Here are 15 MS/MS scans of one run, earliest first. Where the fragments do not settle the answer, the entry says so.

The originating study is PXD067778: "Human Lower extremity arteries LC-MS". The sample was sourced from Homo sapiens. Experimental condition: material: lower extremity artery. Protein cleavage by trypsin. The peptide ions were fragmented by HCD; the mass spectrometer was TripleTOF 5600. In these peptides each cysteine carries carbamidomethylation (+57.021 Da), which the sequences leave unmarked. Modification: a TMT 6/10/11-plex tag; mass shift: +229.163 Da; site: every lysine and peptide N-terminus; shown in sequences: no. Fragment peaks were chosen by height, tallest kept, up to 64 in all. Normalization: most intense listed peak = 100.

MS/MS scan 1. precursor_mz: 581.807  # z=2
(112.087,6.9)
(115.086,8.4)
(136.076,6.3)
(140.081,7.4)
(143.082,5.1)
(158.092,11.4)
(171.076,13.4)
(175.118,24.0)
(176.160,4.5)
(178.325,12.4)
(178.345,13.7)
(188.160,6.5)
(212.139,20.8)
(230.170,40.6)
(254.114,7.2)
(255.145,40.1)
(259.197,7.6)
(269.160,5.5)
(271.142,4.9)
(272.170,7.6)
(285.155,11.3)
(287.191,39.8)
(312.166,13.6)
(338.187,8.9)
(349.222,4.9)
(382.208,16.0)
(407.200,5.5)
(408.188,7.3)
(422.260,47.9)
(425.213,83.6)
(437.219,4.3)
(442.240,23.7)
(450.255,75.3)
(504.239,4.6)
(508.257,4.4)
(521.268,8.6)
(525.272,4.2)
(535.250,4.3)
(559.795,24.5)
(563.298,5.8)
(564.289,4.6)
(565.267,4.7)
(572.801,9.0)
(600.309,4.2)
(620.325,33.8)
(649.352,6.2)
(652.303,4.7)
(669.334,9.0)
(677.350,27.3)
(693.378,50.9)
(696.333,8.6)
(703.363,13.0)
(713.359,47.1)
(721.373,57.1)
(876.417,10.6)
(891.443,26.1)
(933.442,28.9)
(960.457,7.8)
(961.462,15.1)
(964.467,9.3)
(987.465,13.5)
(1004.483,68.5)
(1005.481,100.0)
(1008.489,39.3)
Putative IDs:
#1 GYP[Oxidation]GTP[Oxidation]GPR - fair, 75%
Matched peaks: 112.087 imm(R-17), 136.076 imm(Y), 143.082 int(P[Oxidation]G-28), 158.092 y1-17, 171.076 int(P[Oxidation]G), 175.118 y1, 230.170 cleaved tag, 255.145 y2-17, 259.197 a1, 272.170 y2, 287.191 b1, 312.166 y3-17, 422.260 a2, 425.213 y4-17, 442.240 y4, 450.255 b2, 525.272 y5-18, 563.298 b3, 572.801 prec-18^2+, 600.309 y6, 620.325 b4, 693.378 a5, 696.333 y7-17, 703.363 b5-18, 713.359 y7, 721.373 b5, 876.417 y8, 891.443 b7

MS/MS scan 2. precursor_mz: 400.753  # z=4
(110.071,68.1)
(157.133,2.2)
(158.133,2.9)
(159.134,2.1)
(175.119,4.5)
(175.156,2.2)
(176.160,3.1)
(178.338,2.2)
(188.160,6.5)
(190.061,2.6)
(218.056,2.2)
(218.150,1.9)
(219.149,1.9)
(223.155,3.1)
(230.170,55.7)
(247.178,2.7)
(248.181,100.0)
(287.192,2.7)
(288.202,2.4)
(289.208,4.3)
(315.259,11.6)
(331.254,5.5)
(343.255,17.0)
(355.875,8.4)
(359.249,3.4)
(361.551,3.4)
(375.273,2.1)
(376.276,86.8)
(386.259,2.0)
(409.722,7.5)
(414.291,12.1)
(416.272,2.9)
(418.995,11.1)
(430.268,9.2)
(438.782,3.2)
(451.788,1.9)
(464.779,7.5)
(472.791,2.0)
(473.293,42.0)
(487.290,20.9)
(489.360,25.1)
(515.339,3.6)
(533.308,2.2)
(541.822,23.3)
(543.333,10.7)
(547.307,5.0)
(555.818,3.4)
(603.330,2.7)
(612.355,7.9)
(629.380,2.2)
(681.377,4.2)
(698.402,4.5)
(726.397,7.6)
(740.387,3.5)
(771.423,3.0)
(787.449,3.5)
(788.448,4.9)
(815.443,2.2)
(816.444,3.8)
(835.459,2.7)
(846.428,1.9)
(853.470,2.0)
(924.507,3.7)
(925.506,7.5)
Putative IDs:
#1 SKPSDHIK with an M+1 precursor - tentative, 45%
#2 SKPSDHLK with an M+1 precursor - tentative, 45%
These differ only by I and L, which have the same mass.
Matched peaks, taking the likeliest candidate: 110.071 imm(H), 230.170 cleaved tag, 289.208 a1, 359.249 y1-17, 376.276 y1, 386.259 b3^2+, 487.290 b5^2+, 489.360 y2, 547.307 b6-17^2+, 555.818 b6^2+, 612.355 b7^2+

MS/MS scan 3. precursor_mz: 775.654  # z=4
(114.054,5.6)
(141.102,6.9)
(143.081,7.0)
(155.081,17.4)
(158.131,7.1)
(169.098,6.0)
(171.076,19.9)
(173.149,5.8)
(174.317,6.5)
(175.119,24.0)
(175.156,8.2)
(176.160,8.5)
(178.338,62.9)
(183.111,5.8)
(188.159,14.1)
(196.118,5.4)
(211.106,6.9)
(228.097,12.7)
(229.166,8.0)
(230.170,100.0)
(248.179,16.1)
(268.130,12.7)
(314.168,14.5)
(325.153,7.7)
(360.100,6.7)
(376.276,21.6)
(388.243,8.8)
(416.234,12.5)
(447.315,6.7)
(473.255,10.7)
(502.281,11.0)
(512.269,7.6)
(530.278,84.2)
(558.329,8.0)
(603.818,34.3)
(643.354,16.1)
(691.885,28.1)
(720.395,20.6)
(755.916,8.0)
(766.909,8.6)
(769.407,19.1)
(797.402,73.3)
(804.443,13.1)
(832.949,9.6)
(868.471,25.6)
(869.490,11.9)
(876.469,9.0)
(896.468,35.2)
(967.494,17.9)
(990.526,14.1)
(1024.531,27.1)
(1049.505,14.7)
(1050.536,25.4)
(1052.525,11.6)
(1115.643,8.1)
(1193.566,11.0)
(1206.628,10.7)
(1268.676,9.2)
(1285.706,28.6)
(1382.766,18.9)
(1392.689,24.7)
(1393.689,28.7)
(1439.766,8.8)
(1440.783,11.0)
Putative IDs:
#1 GEGGPP[Oxidation]GVAGPP[Oxidation]GGSGPAGPP[Oxidation]GP[Oxidation]QGVKGER - fair, 70%
Matched peaks: 141.102 int(PA-28), 143.081 int(P[Oxidation]G-28), 155.081 int(GP), 169.098 int(PA), 171.076 int(P[Oxidation]G), 175.119 y1, 183.111 int(PP[Oxidation]-28), 211.106 int(PP[Oxidation]), 228.097 int(P[Oxidation]GG), 230.170 cleaved tag, 268.130 int(GPP[Oxidation]), 325.153 int(GGPP[Oxidation]), 388.243 a2, 416.234 b2, 473.255 b3, 502.281 a4, 512.269 b4-18, 530.278 b4, 558.329 y8^2+, 643.354 y10^2+, 691.885 y11^2+, 720.395 y12^2+, 755.916 y13^2+, 769.407 a7, 797.402 b7, 804.443 y14^2+, 832.949 y15^2+, 868.471 a8, 876.469 y16^2+, 896.468 b8, 967.494 b9, 1024.531 b10, 1115.643 y8, 1268.676 y10-17, 1285.706 y10, 1382.766 y11, 1439.766 y12

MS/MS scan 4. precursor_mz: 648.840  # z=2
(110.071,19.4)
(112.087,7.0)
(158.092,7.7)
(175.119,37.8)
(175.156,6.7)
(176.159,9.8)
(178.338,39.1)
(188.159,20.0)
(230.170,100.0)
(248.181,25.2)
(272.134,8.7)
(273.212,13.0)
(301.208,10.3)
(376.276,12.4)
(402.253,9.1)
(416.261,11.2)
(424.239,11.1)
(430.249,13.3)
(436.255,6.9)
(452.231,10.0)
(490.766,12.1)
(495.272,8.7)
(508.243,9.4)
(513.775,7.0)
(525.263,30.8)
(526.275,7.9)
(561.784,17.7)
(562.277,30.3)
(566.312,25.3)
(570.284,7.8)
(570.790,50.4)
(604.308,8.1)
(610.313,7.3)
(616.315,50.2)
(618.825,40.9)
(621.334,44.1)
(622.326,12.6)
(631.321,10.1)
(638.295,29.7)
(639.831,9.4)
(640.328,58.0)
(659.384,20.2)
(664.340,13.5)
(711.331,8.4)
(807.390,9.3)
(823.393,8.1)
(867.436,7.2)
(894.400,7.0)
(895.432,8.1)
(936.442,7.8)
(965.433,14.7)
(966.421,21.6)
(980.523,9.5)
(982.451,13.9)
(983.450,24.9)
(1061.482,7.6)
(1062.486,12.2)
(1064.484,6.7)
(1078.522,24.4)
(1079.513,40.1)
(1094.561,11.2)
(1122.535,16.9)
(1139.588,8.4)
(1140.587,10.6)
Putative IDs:
#1 AEADVASLNR + a sodium ion in place of a proton (+21.982 Da) (site open) - good, 90%
Matched peaks: 112.087 imm(R-17), 158.092 y1-17, 175.119 y1, 230.170 cleaved tag, 272.134 y2-17, 273.212 a1, 301.208 b1, 430.249 b2, 638.295 b4, 639.831 prec-18^2+, 640.328 prec-17^2+, 659.384 y6, 867.436 y8, 895.432 b7

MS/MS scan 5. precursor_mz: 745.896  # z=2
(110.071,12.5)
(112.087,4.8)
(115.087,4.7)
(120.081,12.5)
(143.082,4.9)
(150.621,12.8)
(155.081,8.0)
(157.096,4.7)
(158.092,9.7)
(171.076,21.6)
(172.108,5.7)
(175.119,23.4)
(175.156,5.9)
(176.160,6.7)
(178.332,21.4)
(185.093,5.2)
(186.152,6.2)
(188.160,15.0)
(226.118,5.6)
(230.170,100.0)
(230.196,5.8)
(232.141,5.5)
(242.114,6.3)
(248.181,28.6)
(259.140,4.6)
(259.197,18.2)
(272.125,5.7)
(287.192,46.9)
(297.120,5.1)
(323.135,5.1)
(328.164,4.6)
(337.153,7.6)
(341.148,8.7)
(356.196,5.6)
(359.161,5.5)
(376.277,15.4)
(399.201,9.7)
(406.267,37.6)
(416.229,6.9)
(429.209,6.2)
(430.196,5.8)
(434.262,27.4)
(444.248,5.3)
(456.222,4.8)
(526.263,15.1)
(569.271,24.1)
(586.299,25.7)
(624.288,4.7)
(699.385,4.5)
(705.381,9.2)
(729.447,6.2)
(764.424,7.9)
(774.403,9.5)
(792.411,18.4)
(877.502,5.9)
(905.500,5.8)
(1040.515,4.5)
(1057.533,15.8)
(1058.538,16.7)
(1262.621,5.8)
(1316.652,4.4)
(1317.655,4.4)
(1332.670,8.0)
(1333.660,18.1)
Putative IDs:
#1 GFP[Oxidation]GTSLP[Oxidation]GPSGR - fair, 70%
Matched peaks: 112.087 imm(R-17), 120.081 imm(F), 143.082 int(P[Oxidation]G-28), 155.081 int(GP), 157.096 int(PS-28), 158.092 y1-17, 171.076 int(P[Oxidation]G), 175.119 y1, 185.093 int(PS), 230.170 cleaved tag, 232.141 y2, 242.114 int(GPS), 259.197 a1, 272.125 int(P[Oxidation]GT), 287.192 b1, 399.201 y4-17, 406.267 a2, 416.229 y4, 434.262 b2, 456.222 y5-17, 569.271 y6-17, 586.299 y6, 699.385 y7, 705.381 b5, 774.403 b6-18, 792.411 b6, 877.502 a7, 905.500 b7, 1040.515 y11-17, 1057.533 y11, 1058.538 y11 13C, 1316.652 b12, 1317.655 b12 13C

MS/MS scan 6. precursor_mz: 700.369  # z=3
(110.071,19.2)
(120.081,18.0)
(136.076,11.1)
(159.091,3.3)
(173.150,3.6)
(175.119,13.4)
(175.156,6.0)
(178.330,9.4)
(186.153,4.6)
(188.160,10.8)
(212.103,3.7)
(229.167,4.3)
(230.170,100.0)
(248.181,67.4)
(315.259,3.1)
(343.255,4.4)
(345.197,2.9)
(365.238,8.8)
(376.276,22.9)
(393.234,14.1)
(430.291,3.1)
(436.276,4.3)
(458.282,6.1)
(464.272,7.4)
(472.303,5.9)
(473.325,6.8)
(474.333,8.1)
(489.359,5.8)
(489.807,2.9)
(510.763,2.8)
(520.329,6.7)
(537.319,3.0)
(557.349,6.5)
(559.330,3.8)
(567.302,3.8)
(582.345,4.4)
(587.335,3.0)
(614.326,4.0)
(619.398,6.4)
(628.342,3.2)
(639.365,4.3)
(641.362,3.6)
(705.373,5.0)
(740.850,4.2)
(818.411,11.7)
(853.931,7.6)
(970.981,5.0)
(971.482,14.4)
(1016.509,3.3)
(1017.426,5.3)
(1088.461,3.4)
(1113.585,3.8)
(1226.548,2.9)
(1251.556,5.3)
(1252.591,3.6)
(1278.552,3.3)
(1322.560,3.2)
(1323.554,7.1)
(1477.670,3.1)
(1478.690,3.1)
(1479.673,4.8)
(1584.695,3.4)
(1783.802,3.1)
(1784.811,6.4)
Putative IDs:
#1 YAPSGFYIASGDVSGK and a sodium ion in place of a proton (+21.982 Da), position not fixed by the fragments - tentative, 40%
Matched peaks: 120.081 imm(F), 136.076 imm(Y), 230.170 cleaved tag, 365.238 a1, 376.276 y1, 393.234 b1, 436.276 a2, 464.272 b2, 520.329 y3, 619.398 y4, 705.373 b5, 818.411 y14^2+, 853.931 y15^2+

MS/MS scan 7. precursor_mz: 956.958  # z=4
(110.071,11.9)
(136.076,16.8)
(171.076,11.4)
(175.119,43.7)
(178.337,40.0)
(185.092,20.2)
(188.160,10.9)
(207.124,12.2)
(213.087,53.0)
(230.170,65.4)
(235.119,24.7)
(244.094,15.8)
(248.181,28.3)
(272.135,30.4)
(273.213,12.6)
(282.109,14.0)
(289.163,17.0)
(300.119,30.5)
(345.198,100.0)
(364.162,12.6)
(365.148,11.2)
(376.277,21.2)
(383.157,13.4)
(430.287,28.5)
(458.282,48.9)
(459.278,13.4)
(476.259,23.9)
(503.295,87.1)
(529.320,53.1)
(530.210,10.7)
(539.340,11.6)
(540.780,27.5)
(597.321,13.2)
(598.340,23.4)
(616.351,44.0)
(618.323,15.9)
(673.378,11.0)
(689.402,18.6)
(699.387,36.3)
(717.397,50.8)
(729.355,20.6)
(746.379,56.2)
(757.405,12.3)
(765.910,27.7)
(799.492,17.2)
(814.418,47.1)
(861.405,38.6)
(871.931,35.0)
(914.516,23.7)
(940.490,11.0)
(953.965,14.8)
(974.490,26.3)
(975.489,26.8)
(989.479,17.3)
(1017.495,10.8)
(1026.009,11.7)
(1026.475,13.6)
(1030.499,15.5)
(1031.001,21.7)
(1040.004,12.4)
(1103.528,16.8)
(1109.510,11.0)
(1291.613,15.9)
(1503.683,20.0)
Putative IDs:
#1 DIASTPHELYR[Deamidated]NDYATMLPDSTEIDQDTINR - good, 85%
Matched peaks: 110.071 imm(H), 136.076 imm(Y), 175.119 y1, 185.092 int(PD-28), 207.124 int(PH-28), 213.087 int(PD), 230.170 cleaved tag, 235.119 int(PH), 244.094 int(DQ), 272.135 y2-17, 282.109 int(PDS-18), 289.163 y2, 300.119 int(PDS), 345.198 b1, 364.162 int(PHE), 430.287 a2, 458.282 b2, 476.259 b7^2+, 503.295 y4, 529.320 b3, 530.210 int(PDSTE), 540.780 b8^2+, 597.321 b9^2+, 598.340 b4-18, 616.351 b4, 618.323 y5, 689.402 a5, 699.387 b5-18, 717.397 b5, 729.355 y6-17, 746.379 y6, 814.418 b12^2+, 861.405 y7, 871.931 b13^2+, 974.490 y8, 975.489 y8 13C, 1030.499 b16-18^2+, 1031.001 b16-17^2+, 1103.528 y9, 1291.613 y11, 1503.683 y13

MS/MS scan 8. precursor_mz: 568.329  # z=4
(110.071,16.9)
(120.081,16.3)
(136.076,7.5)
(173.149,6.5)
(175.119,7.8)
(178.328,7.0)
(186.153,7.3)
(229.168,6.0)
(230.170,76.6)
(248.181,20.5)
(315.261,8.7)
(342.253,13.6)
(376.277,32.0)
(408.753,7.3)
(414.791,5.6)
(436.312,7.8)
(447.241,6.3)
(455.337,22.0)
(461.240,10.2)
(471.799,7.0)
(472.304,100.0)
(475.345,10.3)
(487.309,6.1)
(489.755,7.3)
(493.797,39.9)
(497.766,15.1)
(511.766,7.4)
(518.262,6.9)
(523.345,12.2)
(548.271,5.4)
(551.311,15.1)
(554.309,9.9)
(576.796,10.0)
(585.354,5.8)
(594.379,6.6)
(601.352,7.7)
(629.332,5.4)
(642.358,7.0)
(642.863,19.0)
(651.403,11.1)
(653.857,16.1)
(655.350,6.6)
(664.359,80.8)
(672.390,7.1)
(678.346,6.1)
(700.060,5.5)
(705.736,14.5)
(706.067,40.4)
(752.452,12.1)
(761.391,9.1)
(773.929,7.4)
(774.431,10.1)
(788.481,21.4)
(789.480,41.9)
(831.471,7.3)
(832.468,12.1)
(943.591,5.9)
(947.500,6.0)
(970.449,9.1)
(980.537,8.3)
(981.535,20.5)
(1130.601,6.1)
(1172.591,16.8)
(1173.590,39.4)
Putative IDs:
#1 LKGADPEDVITGAFK with a sodium ion in place of a proton (+21.982 Da) (unlocalised) - good, 90%
Matched peaks: 120.081 imm(F), 230.170 cleaved tag, 315.261 a1, 376.277 y1, 414.791 b4^2+, 472.304 b5^2+, 523.345 y2, 551.311 y8^2+, 585.354 b7^2+, 594.379 y3, 601.352 int(KGAD), 651.403 y4, 653.857 b8^2+, 655.350 y10-18^2+, 664.359 y10^2+, 752.452 y5, 943.591 b5

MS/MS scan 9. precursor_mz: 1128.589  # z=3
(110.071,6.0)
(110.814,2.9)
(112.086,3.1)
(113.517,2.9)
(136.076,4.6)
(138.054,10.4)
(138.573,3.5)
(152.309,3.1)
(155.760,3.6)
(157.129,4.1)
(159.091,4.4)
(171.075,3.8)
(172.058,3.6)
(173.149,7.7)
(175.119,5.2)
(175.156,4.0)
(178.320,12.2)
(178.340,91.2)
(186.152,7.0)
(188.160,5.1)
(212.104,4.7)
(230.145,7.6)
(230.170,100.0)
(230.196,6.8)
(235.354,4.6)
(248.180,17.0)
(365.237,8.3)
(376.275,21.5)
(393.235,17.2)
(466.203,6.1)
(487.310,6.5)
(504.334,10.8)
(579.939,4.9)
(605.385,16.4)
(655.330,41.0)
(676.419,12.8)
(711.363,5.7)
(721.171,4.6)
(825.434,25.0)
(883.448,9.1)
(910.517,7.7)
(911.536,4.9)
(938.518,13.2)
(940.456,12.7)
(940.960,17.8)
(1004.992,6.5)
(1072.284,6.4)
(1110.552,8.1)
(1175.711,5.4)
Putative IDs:
#1 YFDLGLPN[Deamidated]RDQTDDQVTIDSALATQK - tentative, 55%
#2 YFDLGLPNRDQTDDQVTIDSALATQK with an M+1 precursor - speculative, 30%
Either deamidation, or the instrument picked a heavier isotope.
Matched peaks, taking the likeliest candidate: 112.086 imm(R-17), 136.076 imm(Y), 230.170 cleaved tag, 365.237 a1, 376.275 y1, 393.235 b1, 487.310 y2-17, 504.334 y2, 605.385 y3, 655.330 b3, 676.419 y4, 711.363 b10^2+, 825.434 b5, 883.448 b13^2+, 938.518 b6, 940.960 b14^2+, 1004.992 b15^2+

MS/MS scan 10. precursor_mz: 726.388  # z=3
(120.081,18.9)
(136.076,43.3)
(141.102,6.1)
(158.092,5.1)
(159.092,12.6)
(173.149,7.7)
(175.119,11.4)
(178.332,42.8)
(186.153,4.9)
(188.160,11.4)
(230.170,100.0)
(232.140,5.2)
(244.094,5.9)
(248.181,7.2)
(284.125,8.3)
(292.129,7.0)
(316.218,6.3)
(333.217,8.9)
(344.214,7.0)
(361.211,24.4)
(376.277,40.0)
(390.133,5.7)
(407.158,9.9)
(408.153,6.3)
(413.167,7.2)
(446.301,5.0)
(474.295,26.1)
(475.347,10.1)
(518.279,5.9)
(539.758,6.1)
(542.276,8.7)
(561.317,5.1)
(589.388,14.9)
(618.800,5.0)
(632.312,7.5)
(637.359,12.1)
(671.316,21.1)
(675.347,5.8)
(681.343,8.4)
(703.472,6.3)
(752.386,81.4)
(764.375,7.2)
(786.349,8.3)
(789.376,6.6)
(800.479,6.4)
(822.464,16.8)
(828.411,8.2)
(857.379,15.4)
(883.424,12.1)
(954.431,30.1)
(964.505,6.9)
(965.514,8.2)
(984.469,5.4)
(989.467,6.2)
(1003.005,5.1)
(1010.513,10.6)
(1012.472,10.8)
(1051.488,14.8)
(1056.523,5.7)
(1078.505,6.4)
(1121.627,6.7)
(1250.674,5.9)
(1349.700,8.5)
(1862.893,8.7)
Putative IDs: no confident match

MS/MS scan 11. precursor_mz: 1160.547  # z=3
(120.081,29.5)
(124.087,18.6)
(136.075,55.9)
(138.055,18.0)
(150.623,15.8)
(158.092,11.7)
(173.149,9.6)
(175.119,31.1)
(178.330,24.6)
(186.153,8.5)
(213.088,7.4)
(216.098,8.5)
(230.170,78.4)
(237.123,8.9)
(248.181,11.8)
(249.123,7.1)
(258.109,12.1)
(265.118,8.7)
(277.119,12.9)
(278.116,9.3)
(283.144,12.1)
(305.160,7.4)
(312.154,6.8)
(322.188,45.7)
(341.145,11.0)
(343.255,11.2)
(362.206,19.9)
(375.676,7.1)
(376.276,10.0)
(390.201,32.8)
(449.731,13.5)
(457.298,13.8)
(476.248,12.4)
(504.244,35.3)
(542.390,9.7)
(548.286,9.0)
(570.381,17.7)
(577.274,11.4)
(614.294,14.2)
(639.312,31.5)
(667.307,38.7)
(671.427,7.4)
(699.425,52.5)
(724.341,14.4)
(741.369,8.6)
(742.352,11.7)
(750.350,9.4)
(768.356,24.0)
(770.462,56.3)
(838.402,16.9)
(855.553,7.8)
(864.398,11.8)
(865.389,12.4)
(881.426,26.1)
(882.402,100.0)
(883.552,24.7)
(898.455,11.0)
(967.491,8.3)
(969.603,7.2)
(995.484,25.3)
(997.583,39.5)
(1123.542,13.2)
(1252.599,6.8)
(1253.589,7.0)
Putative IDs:
#1 CNYTNIQETYFEVTELTEDQRYEFR with an M+2 precursor - firm, 99%
Matched peaks: 120.081 imm(F), 136.075 imm(Y), 158.092 y1-17, 175.119 y1, 216.098 int(TN), 230.170 cleaved tag, 237.123 int(YT-28), 249.123 int(FE-28), 258.109 int(QE), 265.118 int(YT), 277.119 int(FE), 278.116 int(NY), 305.160 y2-17, 322.188 y2, 362.206 a1, 390.201 b1, 449.731 y6^2+, 476.248 a2, 504.244 b2, 577.274 int(QRYE), 614.294 y4, 639.312 a3, 667.307 b3, 750.350 b4-18, 768.356 b4, 881.426 y6-17, 882.402 b5, 898.455 y6, 967.491 a6, 995.484 b6, 1123.542 b7

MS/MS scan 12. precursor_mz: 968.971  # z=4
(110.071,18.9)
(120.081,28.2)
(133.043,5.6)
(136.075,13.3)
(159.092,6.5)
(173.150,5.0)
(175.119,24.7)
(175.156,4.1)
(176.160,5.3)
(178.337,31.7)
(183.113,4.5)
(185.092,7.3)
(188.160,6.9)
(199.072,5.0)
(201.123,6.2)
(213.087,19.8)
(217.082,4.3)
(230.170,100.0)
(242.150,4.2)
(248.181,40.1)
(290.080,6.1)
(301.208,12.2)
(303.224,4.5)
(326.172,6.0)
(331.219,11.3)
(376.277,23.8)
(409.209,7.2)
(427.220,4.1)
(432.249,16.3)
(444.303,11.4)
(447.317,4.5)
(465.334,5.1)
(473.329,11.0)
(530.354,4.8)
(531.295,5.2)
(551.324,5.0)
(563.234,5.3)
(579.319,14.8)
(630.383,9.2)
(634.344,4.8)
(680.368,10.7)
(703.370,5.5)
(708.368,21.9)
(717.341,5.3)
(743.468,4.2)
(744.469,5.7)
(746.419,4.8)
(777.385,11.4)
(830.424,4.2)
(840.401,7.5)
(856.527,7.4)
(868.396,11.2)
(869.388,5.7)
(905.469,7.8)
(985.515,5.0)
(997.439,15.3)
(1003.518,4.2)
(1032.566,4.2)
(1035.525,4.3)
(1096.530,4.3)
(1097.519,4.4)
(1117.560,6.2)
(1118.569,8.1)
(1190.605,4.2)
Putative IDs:
#1 AMFECEVSEPDITVQWMKDDQELQITDR with an M+1 precursor - tentative, 55%
#2 AMFECEVSEPDITVQWMKDDQELQ[Deamidated]ITDR - speculative, 25%
#3 AMFECEVSEPDITVQ[Deamidated]WMKDDQELQITDR - speculative, 10%
Either deamidation, or the instrument picked a heavier isotope.
Matched peaks, taking the likeliest candidate: 120.081 imm(F), 133.043 imm(C(cam)), 159.092 imm(W), 175.119 y1, 230.170 cleaved tag, 301.208 b1, 326.172 int(PDI), 427.220 int(PDIT), 432.249 b2, 551.324 a3, 579.319 b3, 680.368 a4, 708.368 b4, 840.401 a5, 868.396 b5, 985.515 y8-17, 997.439 b6, 1117.560 y9, 1118.569 y9 13C

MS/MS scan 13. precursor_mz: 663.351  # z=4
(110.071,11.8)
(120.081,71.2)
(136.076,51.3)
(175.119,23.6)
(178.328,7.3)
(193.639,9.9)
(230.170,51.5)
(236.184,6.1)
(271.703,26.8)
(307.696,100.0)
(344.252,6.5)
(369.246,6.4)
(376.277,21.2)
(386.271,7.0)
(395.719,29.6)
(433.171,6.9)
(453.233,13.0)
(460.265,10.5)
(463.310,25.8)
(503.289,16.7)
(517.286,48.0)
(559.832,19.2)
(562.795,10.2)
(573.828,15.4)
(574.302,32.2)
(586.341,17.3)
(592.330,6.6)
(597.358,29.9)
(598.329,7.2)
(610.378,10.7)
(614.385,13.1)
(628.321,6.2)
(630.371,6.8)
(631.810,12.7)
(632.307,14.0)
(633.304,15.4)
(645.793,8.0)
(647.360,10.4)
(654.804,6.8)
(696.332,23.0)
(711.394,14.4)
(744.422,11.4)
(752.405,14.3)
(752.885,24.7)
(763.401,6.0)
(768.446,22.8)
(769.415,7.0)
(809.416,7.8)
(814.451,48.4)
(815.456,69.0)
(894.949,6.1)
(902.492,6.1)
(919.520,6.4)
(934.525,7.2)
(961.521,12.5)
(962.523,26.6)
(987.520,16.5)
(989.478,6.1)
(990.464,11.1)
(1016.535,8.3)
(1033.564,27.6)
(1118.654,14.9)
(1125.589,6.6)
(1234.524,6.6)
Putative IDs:
#1 RLDFTGNLIEDIEDGTFSK with a sodium ion in place of a proton (+21.982 Da); the site is not settled - good, 90%
Matched peaks: 120.081 imm(F), 193.639 b1^2+, 230.170 cleaved tag, 307.696 b3^2+, 376.277 y1, 386.271 b1, 460.265 b6^2+, 463.310 y2, 517.286 b7^2+, 573.828 b8^2+, 597.358 b3-17, 610.378 y3, 614.385 b3, 630.371 b9^2+, 631.810 y9^2+, 632.307 y9^2+ 13C, 696.332 y10^2+, 744.422 b4-17, 752.405 b11^2+, 768.446 y5, 809.416 y12^2+, 894.949 y14^2+, 902.492 b6-17, 919.520 b6, 1016.535 b7-17, 1033.564 b7

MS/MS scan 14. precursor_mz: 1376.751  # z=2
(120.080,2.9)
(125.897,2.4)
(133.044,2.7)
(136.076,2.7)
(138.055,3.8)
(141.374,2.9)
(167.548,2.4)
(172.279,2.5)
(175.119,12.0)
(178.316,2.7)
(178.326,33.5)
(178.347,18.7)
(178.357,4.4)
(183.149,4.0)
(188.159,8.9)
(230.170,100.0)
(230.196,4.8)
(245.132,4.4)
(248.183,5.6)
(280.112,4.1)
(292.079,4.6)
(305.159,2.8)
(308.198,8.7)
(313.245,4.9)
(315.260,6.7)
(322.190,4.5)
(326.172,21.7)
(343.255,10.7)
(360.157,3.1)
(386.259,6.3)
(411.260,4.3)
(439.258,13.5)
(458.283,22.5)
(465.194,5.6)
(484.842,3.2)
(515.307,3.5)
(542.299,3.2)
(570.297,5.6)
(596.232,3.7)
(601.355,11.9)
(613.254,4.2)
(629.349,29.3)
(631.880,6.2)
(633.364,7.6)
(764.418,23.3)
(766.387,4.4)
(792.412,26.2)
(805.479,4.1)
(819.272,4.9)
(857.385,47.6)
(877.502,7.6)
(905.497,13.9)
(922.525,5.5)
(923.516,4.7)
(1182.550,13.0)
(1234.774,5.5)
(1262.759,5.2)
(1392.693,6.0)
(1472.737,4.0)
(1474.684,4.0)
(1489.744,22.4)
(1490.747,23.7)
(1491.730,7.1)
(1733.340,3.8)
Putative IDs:
#1 LDGNYLKPPIPLDLMMCFR with an M+1 precursor - firm, 99%
Matched peaks: 120.080 imm(F), 133.044 imm(C(cam)), 136.076 imm(Y), 175.119 y1, 230.170 cleaved tag, 305.159 y2-17, 308.198 int(PPI), 315.260 a1, 322.190 y2, 326.172 int(PLD), 343.255 b1, 439.258 int(IPLD), 458.283 b2, 465.194 y3-17, 515.307 b3, 570.297 int(PLDLM), 596.232 y4-17, 601.355 a4, 613.254 y4, 629.349 b4, 633.364 int(PPIPLD), 764.418 a5, 792.412 b5, 857.385 y6, 877.502 a6, 905.497 b6, 1182.550 y9, 1262.759 b7, 1392.693 y11, 1489.744 y12, 1490.747 y12 13C

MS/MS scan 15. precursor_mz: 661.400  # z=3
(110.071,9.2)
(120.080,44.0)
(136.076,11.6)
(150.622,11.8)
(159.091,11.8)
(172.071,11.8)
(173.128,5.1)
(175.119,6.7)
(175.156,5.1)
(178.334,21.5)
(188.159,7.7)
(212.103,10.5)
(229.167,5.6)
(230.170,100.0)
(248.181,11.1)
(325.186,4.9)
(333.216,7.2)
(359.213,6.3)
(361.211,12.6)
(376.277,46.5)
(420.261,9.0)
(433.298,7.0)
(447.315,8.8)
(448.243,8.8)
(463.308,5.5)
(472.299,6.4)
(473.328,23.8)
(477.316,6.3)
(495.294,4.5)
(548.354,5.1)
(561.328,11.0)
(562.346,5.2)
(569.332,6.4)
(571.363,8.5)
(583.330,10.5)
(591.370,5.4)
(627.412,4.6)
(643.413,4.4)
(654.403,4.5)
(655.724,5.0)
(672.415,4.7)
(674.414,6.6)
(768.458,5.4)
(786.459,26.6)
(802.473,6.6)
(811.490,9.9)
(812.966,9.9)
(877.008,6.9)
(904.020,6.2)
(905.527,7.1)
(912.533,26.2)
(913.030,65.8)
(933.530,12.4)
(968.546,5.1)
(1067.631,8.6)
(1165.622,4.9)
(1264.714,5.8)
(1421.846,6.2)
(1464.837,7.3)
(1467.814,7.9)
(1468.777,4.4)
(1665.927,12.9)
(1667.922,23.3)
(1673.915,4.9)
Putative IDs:
#1 MSLLQLVEILQSK and a sodium ion in place of a proton (+21.982 Da), position not fixed by the fragments - good, 90%
Matched peaks: 230.170 cleaved tag, 333.216 a1, 361.211 b1, 376.277 y1, 448.243 b2, 463.308 y2, 561.328 b3, 591.370 y3, 655.724 prec-17^3+, 674.414 b4, 802.473 b5, 811.490 y12^2+, 1067.631 y7, 1421.846 y10